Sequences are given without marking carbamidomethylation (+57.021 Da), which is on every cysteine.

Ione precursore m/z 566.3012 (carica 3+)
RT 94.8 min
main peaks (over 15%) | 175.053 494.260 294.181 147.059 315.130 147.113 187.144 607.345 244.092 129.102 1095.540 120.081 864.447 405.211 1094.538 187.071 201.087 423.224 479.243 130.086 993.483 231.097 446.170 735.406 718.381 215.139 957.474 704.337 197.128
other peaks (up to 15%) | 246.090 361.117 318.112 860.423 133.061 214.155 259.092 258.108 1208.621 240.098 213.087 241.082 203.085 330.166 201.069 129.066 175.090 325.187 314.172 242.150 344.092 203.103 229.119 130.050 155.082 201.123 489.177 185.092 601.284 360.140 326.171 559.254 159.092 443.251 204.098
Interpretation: TIDLLPSPGVGNEWAK
Estimated probability: 90%
Close rivals: -
Formula: C77H121N19O24 | Theoretical neutral mass: 1695.8832 Da | Precursor mass error: -0.8 ppm | Intensity explained: 20% | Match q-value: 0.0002 | Organism: Trichoplusia ni | Precursor neutral mass: 1695.882 Da
Annotated peaks:
147.113,y1
704.337,y6
860.423,y8
957.474,y9
479.243,y9 2+
215.139,b2
330.166,b3
443.251,b4
129.102,y1-H2O
130.086,y1-NH3
201.123,y2-NH3
197.128,b2-H2O
187.144,a2
159.092,imm(W)

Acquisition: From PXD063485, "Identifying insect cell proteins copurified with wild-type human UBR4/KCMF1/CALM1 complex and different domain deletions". Organism: Trichoplusia ni. Sample conditions: strain: High Five cells; material: purified recombinant human UBR4/KCMF1/CALM1 complex with copurified insect proteins; extract: HisTrap affinity and size-exclusion purification. The proteins were cleaved with trypsin. Instrument: Orbitrap Exploris 480; fragmentation: HCD.